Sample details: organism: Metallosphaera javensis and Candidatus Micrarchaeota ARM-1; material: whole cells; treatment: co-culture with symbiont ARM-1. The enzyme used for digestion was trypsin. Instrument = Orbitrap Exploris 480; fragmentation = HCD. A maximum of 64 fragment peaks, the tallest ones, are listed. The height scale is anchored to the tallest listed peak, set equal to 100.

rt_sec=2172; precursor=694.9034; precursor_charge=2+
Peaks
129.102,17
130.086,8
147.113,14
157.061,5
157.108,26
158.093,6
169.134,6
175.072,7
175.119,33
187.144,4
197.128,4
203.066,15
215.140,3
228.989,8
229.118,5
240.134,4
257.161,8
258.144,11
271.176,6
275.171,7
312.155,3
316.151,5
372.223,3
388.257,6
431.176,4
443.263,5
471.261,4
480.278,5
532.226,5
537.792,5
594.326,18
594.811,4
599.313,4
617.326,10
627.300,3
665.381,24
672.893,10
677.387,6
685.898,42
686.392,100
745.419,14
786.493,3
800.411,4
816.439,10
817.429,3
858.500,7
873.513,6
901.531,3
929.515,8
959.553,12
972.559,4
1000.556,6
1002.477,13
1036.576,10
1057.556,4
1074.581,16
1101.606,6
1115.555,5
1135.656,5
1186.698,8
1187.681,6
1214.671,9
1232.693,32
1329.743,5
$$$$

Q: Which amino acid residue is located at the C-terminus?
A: Residue: arginine (R).

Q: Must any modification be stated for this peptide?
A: No modification to report.

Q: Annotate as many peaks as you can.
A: 686.392 precursor-NH3++, 685.898 precursor-H2O++, 175.119 y1, 1232.693 y12, 157.108 y1-H2O, 816.439 b8, 1036.576 y10, 1214.671 b12, 1186.698 a12, 929.515 b9, 169.134 internal PV-CO, 1000.556 b10, 158.093 y1-NH3, 1101.606 b11, 271.176 y2-NH3, 873.513 y9, 1135.656 y11, 443.263 y4-NH3, 197.128 internal PV, 972.559 a10, 187.144 internal TL-CO, 786.493 y8, 901.531 a9, 372.223 y3-NH3, 215.140 internal TL

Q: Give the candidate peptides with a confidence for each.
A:
1. RPVYSGVGIATLR, 99%

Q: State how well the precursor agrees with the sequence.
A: Using the theoretical m/z of 694.9041, one obtains an error of -1.0 ppm.

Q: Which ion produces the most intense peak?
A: The ion precursor-NH3++ accounts for m/z 686.392: the whole peptide after loss of ammonia.